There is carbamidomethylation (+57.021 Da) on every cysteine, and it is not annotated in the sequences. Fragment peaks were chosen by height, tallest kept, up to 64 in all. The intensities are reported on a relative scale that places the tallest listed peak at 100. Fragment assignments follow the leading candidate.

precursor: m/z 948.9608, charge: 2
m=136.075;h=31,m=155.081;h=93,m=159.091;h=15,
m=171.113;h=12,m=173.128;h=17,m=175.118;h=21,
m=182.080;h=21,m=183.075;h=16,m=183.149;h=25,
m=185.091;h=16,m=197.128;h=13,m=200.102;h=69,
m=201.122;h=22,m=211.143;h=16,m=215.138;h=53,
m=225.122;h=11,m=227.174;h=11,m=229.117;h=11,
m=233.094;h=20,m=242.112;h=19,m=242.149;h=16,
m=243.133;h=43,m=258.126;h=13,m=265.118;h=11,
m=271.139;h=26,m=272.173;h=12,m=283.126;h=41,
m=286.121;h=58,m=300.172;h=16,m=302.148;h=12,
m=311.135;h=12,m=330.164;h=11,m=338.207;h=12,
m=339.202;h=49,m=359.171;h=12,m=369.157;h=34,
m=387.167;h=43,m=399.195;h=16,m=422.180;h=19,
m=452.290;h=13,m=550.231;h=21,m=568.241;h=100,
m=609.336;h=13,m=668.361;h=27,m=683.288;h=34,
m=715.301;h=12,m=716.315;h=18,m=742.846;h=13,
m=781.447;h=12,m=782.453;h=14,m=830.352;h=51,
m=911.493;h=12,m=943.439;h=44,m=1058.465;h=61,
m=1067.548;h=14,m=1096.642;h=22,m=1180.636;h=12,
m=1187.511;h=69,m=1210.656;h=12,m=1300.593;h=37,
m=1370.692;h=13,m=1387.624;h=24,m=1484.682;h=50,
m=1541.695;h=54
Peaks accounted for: y1 +R 175.118, y3 +CS 422.180, y5 +NF 683.288, y6 +F 830.352, y7 +L 943.439, y8 +D 1058.465, y9 +E 1187.511, y10 +L 1300.593, y11 +S 1387.624, y12 +P 1484.682, y12^2 742.846, y13 +G 1541.695, b2 +EL 243.133, b10 1067.548, b2-H2O 225.122, b3-H2O 338.207, a2 215.138, internal-GPS 242.112, internal-SLE 330.164
Candidate peptides:
  ELLGPSLEDLFNFCSR: high
Mass error: -0.9 ppm | Intensity explained: 37% | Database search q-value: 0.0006 | Measured neutral mass: 1895.907 Da | Termini: one end was not made by the enzyme | Order not shown by the fragments: E1-L2, N12-F13, C14-S15

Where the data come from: The sample was prepared from Mus musculus. Sample details: genotype: wild type. The digesting enzyme was trypsin. The fragmentation method was HCD, and the measurements were made on Q Exactive Plus.